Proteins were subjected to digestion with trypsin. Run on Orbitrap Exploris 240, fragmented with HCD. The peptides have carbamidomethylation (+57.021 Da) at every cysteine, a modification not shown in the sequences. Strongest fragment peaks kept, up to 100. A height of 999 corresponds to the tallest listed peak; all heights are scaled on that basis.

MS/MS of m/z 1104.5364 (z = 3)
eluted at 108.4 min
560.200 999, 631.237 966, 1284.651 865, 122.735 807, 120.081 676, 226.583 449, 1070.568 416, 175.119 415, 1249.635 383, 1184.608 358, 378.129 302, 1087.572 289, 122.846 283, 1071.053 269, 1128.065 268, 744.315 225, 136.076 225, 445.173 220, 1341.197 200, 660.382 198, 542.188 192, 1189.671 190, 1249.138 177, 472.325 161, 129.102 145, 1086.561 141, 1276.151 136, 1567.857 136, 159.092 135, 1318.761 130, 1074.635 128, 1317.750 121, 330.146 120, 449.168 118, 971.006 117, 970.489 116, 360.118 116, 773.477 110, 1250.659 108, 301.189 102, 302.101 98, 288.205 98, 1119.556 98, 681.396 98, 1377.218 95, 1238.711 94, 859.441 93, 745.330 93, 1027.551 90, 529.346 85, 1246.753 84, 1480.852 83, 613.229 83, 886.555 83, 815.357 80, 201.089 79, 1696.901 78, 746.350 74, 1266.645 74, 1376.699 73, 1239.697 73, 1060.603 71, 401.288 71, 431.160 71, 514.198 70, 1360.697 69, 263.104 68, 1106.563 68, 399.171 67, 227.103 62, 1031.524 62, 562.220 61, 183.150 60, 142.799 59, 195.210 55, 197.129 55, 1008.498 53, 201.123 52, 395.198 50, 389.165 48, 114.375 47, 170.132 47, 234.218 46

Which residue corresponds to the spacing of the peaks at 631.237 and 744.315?
The gap amounts to 113.078; the matching residue is leucine or isoleucine (L/I) at residue mass 113.084.

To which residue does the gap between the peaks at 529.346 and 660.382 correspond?
The gap is 131.036, which matches methionine (M), residue mass 131.040.

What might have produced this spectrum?
(pyro)-QAFDDAIAELDSLNEESYKDSTLIMQLLR
Probability correct: 99%

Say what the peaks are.
175.119 y1 +R, 288.205 y2 +L, 401.288 y3 +L, 529.346 y4 +Q, 660.382 y5 +M, 773.477 y6 +I, 886.555 y7 +L, 1074.635 y9 +ST, 1189.671 y10 +D, 1317.750 y11 +K, 1567.857 y13 +SY, 1696.901 y14 +E, 970.489 y16^2 +NE, 1128.065 y19^2 +DSL, 1184.608 y20^2 +L, 1249.138 y21^2 +E, 1284.651 y22^2 +A, 1341.197 y23^2 +I, 1376.699 y24^2 +A, 330.146 b3 +(pyro)-QAF, 445.173 b4 +D, 560.200 b5 +D, 631.237 b6 +A, 744.315 b7 +I, 815.357 b8 +A, 1119.556 y19-NH3^2, 1276.151 y22-NH3^2, 542.188 b5-H2O, 613.229 b6-H2O, 201.089 AE internal, 201.123 SL internal, 263.104 FD internal, 302.101 DDA internal, 378.129 FDD internal, 449.168 AFDD internal, 120.081 immonium F, 136.076 immonium Y, 1249.635 y21^2 isotope, 1318.761 y11 isotope

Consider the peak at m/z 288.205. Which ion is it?
Assignment for m/z 288.205: y2, i.e. the last 2 residues (LR), charge 1+.